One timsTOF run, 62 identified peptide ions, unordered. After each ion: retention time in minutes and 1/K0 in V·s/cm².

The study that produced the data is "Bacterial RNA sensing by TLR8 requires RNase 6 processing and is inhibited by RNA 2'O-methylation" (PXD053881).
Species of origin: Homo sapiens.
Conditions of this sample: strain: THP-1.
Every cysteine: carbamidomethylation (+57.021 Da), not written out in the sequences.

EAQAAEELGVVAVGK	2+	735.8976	50.6	0.990
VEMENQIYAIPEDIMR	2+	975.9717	82.4	1.144
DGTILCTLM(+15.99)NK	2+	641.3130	52.7	0.929
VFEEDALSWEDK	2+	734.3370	63.0	1.005
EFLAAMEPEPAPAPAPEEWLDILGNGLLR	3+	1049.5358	95.2	1.044
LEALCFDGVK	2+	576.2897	57.0	0.893
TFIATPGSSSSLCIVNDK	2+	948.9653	64.9	1.130
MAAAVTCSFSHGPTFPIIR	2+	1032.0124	70.3	1.255
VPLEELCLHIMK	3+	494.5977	68.6	0.792
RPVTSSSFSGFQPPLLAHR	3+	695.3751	60.0	0.958
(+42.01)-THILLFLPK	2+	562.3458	79.8	0.901
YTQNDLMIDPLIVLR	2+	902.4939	89.2	1.122
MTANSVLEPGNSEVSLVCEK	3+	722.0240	64.9	0.882
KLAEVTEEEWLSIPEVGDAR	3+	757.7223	76.6	0.903
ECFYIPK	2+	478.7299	41.3	0.815
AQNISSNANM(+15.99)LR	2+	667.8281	15.0	0.942
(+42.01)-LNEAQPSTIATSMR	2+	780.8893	50.6	1.025
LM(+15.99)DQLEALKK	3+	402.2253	24.4	0.714
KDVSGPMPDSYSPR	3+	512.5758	23.4	0.793
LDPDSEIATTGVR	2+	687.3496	40.7	0.956
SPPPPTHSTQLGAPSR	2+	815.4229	13.4	1.034
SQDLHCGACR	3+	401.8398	2.9	0.694
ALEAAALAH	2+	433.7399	25.5	0.825
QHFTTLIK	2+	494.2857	22.3	0.852
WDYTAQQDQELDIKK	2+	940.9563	43.7	1.120
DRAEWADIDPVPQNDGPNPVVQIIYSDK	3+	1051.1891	85.9	1.043
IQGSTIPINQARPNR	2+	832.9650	24.2	1.097
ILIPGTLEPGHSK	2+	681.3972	45.0	1.000
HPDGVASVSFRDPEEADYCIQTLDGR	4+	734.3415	65.3	0.963
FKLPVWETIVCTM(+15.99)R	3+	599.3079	77.8	0.808
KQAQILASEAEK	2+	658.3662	10.8	0.954
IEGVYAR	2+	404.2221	13.5	0.771
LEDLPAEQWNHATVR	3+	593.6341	47.5	0.875
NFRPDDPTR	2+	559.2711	10.6	0.869
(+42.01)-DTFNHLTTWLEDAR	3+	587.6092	82.3	0.820
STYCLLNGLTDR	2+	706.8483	65.4	0.999
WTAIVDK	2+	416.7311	26.7	0.746
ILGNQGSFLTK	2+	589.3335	45.2	0.894
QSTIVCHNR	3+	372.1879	2.9	0.724
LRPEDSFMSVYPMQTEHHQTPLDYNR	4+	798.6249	63.9	0.986
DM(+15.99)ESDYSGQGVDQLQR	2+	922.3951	34.2	1.072
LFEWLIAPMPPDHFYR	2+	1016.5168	87.9	1.199
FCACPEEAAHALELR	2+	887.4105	59.7	1.121
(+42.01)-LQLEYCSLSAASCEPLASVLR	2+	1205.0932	89.2	1.231
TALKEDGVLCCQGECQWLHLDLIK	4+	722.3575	78.2	0.928
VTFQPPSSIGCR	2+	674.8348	46.4	0.929
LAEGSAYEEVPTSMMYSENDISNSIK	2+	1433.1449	76.0	1.381
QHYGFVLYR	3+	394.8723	41.1	0.740
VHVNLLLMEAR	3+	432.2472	59.2	0.762
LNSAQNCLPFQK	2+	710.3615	39.6	0.968
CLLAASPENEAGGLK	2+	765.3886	46.0	0.993
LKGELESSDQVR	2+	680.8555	12.0	0.955
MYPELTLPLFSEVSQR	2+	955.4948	89.2	1.154
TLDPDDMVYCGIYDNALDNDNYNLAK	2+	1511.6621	84.5	1.422
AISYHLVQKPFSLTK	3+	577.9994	50.8	0.870
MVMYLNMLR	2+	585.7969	74.5	0.911
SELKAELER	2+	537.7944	14.6	0.891
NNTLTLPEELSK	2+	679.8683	55.8	0.978
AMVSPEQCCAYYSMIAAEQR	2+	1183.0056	69.4	1.245
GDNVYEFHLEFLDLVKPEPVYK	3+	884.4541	86.0	1.084
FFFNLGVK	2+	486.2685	76.5	0.818
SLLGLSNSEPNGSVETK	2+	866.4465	50.1	1.083